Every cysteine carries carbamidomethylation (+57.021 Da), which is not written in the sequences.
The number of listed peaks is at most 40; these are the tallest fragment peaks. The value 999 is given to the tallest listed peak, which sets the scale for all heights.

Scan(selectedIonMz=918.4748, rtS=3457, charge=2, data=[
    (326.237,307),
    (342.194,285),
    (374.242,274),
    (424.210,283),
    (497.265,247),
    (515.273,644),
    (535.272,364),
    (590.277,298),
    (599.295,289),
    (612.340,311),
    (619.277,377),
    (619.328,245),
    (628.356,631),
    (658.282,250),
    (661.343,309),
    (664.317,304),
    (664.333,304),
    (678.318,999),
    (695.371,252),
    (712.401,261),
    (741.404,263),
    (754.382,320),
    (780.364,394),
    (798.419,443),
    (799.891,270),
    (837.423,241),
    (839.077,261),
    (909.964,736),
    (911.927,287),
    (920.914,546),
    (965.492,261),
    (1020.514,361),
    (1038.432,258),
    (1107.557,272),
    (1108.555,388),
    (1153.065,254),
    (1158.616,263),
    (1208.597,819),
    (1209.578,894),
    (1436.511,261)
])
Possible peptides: unidentified
Observed mass: 1834.935 Da

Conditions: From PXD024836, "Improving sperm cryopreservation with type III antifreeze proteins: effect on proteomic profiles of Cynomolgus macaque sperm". The proteins underwent trypsin digestion. Acquisition was done on timsTOF Pro.